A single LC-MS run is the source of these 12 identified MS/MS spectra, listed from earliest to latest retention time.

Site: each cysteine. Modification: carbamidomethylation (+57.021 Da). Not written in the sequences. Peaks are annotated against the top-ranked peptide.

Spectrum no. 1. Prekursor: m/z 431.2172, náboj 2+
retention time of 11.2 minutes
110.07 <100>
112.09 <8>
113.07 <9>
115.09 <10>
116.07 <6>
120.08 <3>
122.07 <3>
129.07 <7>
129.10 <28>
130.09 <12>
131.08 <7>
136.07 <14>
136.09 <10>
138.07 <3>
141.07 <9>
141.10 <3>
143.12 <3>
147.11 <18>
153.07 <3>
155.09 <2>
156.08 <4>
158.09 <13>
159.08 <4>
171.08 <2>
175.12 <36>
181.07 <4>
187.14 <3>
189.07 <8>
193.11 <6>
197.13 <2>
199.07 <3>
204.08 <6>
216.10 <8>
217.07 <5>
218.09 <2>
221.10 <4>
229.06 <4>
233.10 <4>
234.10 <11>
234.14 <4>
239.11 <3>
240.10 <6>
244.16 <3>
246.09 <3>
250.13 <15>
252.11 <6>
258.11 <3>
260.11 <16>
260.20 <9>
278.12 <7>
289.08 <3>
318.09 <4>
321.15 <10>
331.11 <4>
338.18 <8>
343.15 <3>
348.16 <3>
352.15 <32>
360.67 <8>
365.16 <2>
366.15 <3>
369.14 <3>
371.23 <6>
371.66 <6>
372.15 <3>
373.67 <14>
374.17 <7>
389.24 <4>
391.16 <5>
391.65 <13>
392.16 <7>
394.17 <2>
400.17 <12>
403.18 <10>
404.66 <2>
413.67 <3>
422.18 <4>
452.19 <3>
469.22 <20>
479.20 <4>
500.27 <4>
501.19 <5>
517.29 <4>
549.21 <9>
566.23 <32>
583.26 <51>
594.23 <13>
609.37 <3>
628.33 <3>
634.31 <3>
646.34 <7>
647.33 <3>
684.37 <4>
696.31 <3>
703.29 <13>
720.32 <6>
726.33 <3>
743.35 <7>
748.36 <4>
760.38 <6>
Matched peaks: 129.10 y1-H2O, 147.11 y1, 130.09 y1-NH3, 260.20 y2, 216.10 b2, 743.35 y6-NH3, 646.34 y5, 760.38 y6, 371.23 y3-H2O, 500.27 y4-NH3, 389.24 y3, 517.29 y4, 199.07 b2-NH3, 628.33 y5-H2O
Leading candidate: TNEQELK
Certainty: 0.90

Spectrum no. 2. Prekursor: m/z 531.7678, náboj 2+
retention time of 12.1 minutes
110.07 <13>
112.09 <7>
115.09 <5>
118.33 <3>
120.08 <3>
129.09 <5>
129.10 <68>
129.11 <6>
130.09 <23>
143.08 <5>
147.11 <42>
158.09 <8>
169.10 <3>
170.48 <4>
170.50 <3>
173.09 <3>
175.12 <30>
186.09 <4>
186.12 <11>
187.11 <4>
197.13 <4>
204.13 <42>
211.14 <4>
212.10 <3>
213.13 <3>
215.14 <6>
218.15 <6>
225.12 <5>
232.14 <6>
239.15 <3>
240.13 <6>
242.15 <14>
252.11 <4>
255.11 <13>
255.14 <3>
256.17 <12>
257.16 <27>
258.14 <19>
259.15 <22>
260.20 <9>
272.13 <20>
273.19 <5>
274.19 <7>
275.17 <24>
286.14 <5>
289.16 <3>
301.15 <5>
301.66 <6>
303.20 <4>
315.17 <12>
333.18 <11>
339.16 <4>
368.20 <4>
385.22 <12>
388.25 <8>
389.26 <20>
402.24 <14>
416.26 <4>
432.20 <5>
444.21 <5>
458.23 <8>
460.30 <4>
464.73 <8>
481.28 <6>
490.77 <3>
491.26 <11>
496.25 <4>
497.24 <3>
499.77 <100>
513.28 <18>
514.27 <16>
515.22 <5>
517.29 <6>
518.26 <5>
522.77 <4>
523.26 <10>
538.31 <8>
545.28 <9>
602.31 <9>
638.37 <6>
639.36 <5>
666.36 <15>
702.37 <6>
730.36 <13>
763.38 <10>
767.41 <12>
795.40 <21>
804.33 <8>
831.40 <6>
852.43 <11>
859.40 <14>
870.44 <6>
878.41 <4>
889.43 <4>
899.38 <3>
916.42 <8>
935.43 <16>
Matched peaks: 499.77 parent-CH4SO(2+), 129.10 y1-H2O, 147.11 y1, 204.13 y2, 130.09 y1-NH3, 795.40 b8-CH4SO, 666.36 b7-CH4SO, 859.40 b8, 730.36 b7, 315.17 y3-H2O, 852.43 b9-CH4SO, 333.18 y3, 523.26 parent-NH3(2+), 545.28 b5, 602.31 b6, 916.42 b9, 538.31 b6-CH4SO, 112.09 imm R-NH3, 517.29 a5, 301.66 b6(2+), 831.40 y8-H2O, 129.11 a1, 481.28 b5-CH4SO, 702.37 a7, 444.21 y4-NH3, 432.20 b4, 518.26 y5, 522.77 parent-H2O(2+), 368.20 b4-CH4SO, 187.11 y2-NH3, 899.38 b9-NH3
Leading candidate: RGAM(ox)LGQEGK
Certainty: 0.99
Probably co-isolated: KGDSSAEELK, 2+, precursor 532.26. Ions: 186.12 b2, 260.20 y2, 301.15 b3, 763.38 y7, 804.33 b8, 878.41 y8, 935.43 y9

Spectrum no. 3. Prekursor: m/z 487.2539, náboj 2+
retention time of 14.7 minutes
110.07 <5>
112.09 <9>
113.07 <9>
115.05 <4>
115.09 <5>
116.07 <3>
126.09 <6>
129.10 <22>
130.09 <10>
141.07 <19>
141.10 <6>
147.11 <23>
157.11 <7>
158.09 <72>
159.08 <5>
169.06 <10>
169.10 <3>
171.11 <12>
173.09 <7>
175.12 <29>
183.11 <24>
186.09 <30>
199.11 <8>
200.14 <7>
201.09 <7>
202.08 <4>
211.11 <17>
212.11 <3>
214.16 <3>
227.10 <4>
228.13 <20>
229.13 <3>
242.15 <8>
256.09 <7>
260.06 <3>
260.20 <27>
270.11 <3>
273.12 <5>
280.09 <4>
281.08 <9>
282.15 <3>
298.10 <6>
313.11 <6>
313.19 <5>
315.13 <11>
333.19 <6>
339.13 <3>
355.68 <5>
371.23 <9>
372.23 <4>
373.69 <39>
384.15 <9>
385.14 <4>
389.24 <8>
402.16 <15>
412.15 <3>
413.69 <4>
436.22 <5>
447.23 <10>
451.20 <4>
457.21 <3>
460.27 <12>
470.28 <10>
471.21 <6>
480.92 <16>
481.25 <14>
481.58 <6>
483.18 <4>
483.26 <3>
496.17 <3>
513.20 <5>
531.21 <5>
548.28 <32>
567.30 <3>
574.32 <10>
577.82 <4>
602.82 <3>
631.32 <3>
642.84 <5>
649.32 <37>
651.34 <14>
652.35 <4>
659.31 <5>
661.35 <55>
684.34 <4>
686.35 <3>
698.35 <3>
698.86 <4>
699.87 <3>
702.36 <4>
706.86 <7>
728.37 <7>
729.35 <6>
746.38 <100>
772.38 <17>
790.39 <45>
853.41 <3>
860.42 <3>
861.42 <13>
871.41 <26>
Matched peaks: 746.38 y7, 158.09 y1-NH3, 373.69 y7(2+), 649.32 y6, 548.28 y5, 175.12 y1, 228.13 b2, 211.11 b2-NH3, 447.23 y4, 112.09 imm R-NH3, 157.11 y1-H2O, 200.14 a2, 728.37 y7-H2O, 729.35 y7-NH3, 333.19 y3, 273.12 int(TNG), 698.35 b7, 860.42 y8
Leading candidate: LNPTTNGTR
Certainty: 0.99

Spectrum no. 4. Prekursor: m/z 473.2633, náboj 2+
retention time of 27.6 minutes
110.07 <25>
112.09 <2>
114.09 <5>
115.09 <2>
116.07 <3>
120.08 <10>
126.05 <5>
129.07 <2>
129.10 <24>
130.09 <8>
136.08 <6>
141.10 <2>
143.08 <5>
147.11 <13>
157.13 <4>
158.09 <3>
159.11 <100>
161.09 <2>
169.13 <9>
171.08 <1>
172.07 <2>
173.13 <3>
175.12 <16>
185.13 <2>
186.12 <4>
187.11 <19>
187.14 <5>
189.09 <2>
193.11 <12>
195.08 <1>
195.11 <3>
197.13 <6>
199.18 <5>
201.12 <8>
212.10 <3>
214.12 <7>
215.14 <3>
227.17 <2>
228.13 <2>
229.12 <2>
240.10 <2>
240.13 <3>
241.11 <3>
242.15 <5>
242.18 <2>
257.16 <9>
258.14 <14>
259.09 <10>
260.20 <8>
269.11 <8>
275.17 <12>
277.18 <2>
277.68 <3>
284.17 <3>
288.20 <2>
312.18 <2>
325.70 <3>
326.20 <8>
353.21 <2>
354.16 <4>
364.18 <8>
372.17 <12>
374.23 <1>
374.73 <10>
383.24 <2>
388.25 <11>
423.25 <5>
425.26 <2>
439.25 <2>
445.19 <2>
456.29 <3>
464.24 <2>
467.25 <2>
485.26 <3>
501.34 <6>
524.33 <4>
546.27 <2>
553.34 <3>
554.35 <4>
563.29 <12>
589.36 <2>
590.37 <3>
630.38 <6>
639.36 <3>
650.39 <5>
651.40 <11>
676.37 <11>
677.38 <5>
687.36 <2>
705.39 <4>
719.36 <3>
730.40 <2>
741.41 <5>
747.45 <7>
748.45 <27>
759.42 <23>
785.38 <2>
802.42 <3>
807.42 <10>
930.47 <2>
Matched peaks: 159.11 a2, 129.10 y1-H2O, 759.42 y6, 187.11 b2, 258.14 y2-NH3, 147.11 y1, 275.17 y2, 372.17 int(EEI), 388.25 y3, 257.16 y2-H2O, 130.09 y1-NH3, 630.38 y5, 501.34 y4, 741.41 y6-H2O, 354.16 int(EEI-H2O), 485.26 int(EEII), 445.19 b4
Leading candidate: SVEEIIQK
Certainty: 0.99

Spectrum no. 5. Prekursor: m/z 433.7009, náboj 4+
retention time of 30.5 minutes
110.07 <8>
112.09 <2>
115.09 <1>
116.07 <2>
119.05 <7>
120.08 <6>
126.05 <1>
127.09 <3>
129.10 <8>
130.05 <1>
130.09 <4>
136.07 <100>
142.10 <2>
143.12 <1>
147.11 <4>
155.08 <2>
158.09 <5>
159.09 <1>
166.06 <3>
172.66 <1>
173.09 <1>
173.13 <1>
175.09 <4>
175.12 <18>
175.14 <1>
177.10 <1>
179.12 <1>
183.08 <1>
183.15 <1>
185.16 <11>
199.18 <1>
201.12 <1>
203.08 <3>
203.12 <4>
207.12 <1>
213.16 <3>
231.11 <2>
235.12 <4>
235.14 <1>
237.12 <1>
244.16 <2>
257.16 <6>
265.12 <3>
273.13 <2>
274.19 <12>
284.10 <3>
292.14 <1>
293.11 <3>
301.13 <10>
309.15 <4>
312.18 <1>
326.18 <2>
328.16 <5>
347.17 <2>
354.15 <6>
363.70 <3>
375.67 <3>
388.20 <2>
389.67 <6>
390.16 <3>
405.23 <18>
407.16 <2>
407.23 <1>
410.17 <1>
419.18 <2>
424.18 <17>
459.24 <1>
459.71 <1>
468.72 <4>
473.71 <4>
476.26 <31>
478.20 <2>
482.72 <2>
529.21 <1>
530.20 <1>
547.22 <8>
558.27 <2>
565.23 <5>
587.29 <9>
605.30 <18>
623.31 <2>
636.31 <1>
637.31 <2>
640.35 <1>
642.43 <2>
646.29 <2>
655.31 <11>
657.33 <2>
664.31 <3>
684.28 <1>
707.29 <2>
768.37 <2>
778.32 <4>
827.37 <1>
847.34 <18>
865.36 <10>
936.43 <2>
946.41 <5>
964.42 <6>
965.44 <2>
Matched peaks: 136.07 imm Y, 476.26 y4, 405.23 y3, 175.12 y1, 847.34 b8-H2O, 605.30 y5, 424.18 b8-H2O(2+), 274.19 y2, 865.36 b8, 301.13 b2, 587.29 y5-H2O, 110.07 imm H, 389.67 b7(2+), 354.15 b6(2+), 257.16 y2-NH3, 964.42 b9, 946.41 b9-H2O, 565.23 int(PHGDAS), 158.09 y1-NH3, 203.12 y3(2+), 778.32 b7, 235.12 int(HP), 473.71 b9-H2O(2+), 175.09 int(AM-CO), 293.11 int(YE), 203.08 int(AM), 265.12 int(YE-CO), 482.72 b9(2+), 407.16 int(PHGD), 768.37 y6, 936.43 a9, 112.09 imm R-NH3, 273.13 a2, 388.20 y3-NH3, 231.11 int(MV), 707.29 b6, 207.12 int(HP-CO), 459.24 y4-NH3, 292.14 int(PHG)
Leading candidate: YHPHGDASVYEAMVR
Certainty: 0.99

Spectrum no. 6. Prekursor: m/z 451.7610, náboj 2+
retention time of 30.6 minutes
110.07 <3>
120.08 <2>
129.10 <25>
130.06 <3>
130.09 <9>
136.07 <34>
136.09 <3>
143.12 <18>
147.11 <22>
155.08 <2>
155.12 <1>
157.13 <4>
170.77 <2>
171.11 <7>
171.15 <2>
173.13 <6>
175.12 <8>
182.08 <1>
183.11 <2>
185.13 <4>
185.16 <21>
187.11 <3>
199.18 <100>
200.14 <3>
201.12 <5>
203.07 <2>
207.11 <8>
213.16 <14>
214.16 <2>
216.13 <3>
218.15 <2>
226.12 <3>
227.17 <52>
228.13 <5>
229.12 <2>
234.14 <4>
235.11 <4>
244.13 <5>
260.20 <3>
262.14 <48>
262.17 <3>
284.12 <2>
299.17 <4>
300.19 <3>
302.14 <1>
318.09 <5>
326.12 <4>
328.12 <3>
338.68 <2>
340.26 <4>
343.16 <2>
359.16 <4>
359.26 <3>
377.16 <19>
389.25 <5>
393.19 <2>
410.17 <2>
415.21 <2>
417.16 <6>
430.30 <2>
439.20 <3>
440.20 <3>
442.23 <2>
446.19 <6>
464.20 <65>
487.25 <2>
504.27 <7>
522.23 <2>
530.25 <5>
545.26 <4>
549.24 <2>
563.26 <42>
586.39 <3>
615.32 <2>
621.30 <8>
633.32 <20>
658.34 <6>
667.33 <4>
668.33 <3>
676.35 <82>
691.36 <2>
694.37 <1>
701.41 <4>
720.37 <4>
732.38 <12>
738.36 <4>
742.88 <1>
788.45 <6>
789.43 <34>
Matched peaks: 199.18 a2, 676.35 y6, 464.20 y4, 227.17 b2, 262.14 y2, 563.26 y5, 789.43 y7, 129.10 y1-H2O, 147.11 y1, 185.16 int(LV-CO), 377.16 y3, 213.16 int(LV), 130.09 y1-NH3, 446.19 y4-H2O, 658.34 y6-H2O, 417.16 int(VSDD), 318.09 int(SDD), 244.13 y2-H2O, 545.26 y5-H2O, 359.16 y3-H2O, 340.26 b3, 187.11 int(VS), 300.19 int(LVS), 203.07 int(SD), 338.68 y6(2+), 415.21 int(LVSD)
Leading candidate: ILLVSDDK
Certainty: 0.99

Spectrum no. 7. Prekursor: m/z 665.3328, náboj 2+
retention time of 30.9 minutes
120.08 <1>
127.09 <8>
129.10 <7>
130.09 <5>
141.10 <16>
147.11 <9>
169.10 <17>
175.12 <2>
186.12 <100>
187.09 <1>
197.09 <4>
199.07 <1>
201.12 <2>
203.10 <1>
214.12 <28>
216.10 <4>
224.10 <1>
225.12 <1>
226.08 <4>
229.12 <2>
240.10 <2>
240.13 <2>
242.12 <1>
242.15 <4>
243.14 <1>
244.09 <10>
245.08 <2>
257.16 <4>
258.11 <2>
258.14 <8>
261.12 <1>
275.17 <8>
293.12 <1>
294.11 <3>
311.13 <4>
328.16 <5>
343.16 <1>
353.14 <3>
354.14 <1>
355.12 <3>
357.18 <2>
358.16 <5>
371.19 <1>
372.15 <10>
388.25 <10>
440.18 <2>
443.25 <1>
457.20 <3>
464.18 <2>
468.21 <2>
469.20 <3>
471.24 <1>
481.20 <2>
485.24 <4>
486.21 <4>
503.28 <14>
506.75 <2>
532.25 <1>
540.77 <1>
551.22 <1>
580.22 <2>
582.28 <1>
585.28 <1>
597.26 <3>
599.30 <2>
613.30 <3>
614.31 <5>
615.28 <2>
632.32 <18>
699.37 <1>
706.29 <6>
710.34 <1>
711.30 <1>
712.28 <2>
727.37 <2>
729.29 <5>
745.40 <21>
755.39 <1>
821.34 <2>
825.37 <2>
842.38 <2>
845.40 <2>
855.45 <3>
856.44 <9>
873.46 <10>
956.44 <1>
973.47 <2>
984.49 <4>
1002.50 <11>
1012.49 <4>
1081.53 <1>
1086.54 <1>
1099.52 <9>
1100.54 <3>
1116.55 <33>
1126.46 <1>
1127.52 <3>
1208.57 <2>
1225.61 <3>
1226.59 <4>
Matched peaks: 186.12 a2, 1116.55 y9, 214.12 b2, 745.40 y6, 632.32 y5, 503.28 y4, 1002.50 y8, 372.15 int(NEQ), 244.09 int(NE), 873.46 y7, 388.25 y3, 856.44 y7-NH3, 1099.52 y9-NH3, 147.11 y1, 275.17 y2, 258.14 y2-NH3, 129.10 y1-H2O, 358.16 int(LED), 130.09 y1-NH3, 328.16 b3, 614.31 y5-H2O, 257.16 y2-H2O, 984.49 y8-H2O, 242.15 int(QL), 485.24 int(NEQL), 216.10 int(NE-CO), 311.13 b3-NH3, 197.09 b2-NH3, 226.08 int(NE-H2O), 855.45 y7-H2O, 457.20 b4, 245.08 int(ED), 357.18 int(DLQ), 440.18 b4-NH3, 201.12 int(DL-CO), 229.12 int(DL), 354.14 int(NEQ-H2O), 343.16 int(VNE), 471.24 int(LEDL)
Leading candidate: NVNEQLEDLQK
Certainty: 0.99

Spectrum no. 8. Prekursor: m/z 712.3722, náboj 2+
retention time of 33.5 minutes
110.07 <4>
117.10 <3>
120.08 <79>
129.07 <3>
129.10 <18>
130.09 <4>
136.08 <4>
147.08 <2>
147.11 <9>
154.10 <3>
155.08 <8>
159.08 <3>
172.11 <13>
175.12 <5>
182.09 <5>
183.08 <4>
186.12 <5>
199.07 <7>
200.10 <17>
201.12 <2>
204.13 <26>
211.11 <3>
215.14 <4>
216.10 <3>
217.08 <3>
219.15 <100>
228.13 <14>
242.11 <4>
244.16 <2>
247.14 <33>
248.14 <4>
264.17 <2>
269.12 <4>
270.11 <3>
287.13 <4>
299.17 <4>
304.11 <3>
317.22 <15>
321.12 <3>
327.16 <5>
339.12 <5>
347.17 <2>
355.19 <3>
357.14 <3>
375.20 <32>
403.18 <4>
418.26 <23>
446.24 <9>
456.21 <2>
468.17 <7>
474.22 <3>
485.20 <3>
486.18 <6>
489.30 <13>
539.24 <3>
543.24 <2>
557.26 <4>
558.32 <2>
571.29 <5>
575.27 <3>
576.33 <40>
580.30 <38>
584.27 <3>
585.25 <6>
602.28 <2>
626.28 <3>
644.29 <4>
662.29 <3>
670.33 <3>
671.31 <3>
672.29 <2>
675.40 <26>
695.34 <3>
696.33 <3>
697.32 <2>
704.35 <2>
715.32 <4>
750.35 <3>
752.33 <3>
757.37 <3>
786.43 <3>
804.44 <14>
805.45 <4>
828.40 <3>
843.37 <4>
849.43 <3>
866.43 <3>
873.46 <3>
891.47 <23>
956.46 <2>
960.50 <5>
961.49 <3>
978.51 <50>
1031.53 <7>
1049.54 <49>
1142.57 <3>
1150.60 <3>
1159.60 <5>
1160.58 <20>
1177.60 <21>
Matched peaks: 219.15 a2, 120.08 imm F, 978.51 y10, 1049.54 y11, 576.33 y6, 580.30 y12-H2O(2+), 247.14 b2, 375.20 b3, 675.40 y7, 204.13 y2, 891.47 y9, 418.26 y4, 1177.60 y12, 1160.58 y12-NH3, 129.10 y1-H2O, 200.10 int(QA), 317.22 y3, 804.44 y8, 228.13 int(VQ), 172.11 int(QA-CO), 489.30 y5, 446.24 b4, 147.11 y1, 199.07 int(SE-H2O), 1031.53 y11-H2O, 186.12 y2-H2O, 960.50 y10-H2O, 130.09 y1-NH3, 269.12 int(QAS-H2O), 215.14 int(TL), 287.13 int(QAS), 299.17 int(VQA), 403.18 int(SSEV), 217.08 int(SE), 786.43 y8-H2O, 159.08 int(AS), 304.11 int(SSE), 873.46 y9-H2O, 558.32 y6-H2O
Leading candidate: FVQASSEVSATLGK
Certainty: 0.99

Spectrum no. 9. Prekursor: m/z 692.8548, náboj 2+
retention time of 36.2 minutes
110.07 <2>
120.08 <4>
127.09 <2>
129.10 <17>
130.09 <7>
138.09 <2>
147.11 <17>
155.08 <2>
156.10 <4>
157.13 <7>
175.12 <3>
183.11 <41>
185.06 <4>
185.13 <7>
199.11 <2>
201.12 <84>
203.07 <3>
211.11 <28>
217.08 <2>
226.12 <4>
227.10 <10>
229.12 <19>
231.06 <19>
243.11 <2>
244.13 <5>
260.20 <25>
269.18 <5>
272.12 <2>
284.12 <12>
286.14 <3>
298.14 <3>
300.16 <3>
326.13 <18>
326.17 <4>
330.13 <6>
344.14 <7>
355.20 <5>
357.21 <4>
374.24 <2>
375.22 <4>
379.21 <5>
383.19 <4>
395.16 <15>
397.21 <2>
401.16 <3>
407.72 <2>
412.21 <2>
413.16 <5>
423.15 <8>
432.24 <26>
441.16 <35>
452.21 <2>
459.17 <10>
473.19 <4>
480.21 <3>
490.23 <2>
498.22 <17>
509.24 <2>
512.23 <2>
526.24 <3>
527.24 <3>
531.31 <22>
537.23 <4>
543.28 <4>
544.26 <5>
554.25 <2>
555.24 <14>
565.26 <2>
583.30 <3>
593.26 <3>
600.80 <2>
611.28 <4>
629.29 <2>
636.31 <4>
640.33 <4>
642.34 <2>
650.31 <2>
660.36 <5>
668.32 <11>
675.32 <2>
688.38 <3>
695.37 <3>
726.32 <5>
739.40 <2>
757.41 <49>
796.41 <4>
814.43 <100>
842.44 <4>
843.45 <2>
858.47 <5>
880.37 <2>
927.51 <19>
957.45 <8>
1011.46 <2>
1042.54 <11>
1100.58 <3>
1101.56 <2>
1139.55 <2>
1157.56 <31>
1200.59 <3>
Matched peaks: 260.20 y2, 147.11 y1, 129.10 y1-H2O, 957.45 y8, 185.13 b2, 130.09 y1-NH3, 157.13 a2, 543.28 b5, 842.44 y7, 120.08 imm F, 636.31 y11(2+), 611.28 b11-NH3(2+), 357.21 y3-NH3, 695.37 y6, 1200.59 y10, 526.24 b5-NH3, 300.16 b3, 1011.46 b9, 374.24 y3, 554.25 b10-H2O(2+), 600.80 y10(2+)
Leading candidate: IADKDFSSFNLK
Certainty: 0.90
Probably co-isolated: EVDDLGPEVGDIK, 2+, precursor 693.34. Ions: 229.12 b2, 344.14 b3, 375.22 y3, 432.24 y4, 459.17 b4, 531.31 y5, 660.36 y6, 726.32 b7, 757.41 y7, 814.43 y8, 927.51 y9, 1042.54 y10, 1157.56 y11

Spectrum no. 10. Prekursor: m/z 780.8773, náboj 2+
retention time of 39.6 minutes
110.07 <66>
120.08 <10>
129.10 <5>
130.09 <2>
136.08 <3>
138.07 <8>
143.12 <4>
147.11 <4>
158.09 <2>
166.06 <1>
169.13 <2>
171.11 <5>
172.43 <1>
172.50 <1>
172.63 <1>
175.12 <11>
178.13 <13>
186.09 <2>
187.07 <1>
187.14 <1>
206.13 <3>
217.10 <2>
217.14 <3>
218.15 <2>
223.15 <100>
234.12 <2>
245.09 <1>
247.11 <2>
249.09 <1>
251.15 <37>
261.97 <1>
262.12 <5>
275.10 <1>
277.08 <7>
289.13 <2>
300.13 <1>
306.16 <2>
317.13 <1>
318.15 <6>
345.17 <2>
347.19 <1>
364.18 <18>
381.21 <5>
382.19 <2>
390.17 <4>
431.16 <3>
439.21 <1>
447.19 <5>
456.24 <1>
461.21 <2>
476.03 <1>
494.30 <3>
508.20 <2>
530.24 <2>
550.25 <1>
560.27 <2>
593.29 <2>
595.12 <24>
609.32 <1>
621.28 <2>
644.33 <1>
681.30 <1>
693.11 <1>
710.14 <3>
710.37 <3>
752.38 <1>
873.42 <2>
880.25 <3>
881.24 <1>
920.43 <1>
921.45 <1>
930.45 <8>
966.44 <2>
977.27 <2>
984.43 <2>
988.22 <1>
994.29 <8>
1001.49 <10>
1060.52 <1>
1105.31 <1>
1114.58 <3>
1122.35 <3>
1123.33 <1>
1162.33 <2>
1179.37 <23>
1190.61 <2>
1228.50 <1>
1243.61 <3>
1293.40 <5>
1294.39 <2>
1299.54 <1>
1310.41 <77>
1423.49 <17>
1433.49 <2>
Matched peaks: 1001.49 y9, 930.45 y8, 318.15 b3, 381.21 y3, 171.11 b2, 129.10 y1-H2O, 447.19 b4, 147.11 y1, 143.12 a2, 1114.58 y10, 494.30 y4, 710.37 y6, 1243.61 y11, 136.08 imm Y, 218.15 y2, 130.09 y1-NH3, 560.27 b5, 873.42 y7, 609.32 y5
Leading candidate: AVM(ox)ELAGYTDIYAK
Certainty: 0.90
Probably co-isolated: FNADEFEDM(ox)VAEK, 2+, precursor 780.83. Ions: 262.12 b2, 347.19 y3, 593.29 y5, 984.43 y8, 1228.50 y10, 1299.54 y11

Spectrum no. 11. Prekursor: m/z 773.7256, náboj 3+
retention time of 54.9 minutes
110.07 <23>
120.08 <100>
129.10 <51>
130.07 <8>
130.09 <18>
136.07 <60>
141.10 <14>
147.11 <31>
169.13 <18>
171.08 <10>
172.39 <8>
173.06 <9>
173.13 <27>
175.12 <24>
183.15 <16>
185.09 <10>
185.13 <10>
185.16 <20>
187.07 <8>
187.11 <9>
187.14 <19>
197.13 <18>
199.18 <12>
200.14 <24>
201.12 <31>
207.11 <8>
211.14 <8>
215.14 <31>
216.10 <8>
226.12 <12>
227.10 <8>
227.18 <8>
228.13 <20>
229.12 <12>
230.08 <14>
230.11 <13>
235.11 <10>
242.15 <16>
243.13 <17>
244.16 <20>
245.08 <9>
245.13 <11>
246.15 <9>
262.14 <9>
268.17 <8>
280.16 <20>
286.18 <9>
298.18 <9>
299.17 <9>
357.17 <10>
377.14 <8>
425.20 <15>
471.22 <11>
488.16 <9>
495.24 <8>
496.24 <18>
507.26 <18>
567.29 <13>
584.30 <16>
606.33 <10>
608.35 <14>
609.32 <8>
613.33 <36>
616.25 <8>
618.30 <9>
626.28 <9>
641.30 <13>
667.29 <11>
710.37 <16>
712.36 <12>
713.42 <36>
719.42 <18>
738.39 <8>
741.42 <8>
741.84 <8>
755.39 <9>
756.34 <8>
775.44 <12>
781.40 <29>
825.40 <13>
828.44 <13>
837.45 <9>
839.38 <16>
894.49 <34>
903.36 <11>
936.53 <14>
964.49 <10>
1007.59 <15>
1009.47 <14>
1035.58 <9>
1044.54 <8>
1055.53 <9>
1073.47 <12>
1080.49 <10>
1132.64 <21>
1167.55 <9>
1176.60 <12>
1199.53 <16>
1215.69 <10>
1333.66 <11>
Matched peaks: 136.07 imm Y, 129.10 y1-H2O, 894.49 y8, 147.11 y1, 781.40 y7, 200.14 a2, 228.13 b2, 130.09 y1-NH3, 496.24 y4, 584.30 b5, 710.37 y6, 1199.53 b11, 1007.59 y9, 425.20 y3, 567.29 b5-NH3, 712.36 b6, 471.22 b4, 357.17 b3, 262.14 y2, 609.32 y5
Leading candidate: NIENIQGDEADIIIATLAYDK
Certainty: 0.99

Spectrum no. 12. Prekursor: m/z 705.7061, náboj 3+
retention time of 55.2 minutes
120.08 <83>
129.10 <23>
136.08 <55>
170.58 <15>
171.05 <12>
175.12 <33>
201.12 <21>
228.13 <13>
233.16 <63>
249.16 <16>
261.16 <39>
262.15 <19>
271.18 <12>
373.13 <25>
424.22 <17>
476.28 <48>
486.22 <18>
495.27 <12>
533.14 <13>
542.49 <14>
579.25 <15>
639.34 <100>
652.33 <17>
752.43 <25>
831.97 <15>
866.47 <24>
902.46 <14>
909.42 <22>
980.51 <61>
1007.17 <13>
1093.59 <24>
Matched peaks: 639.34 y5, 120.08 imm F, 233.16 a2, 980.51 y8, 136.08 imm Y, 476.28 y4, 261.16 b2, 175.12 y1, 373.13 int(DEQ), 752.43 y6, 1093.59 y9, 866.47 y7, 909.42 b7, 201.12 int(IS), 262.15 y2, 486.22 int(LDEQ), 424.22 b3, 652.33 b5, 228.13 int(IN)
Leading candidate: FIYLDEQIINNLYTISR
Certainty: 0.99

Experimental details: Proteins were cut into peptides with trypsin. Acquired on Orbitrap Exploris 480 with HCD.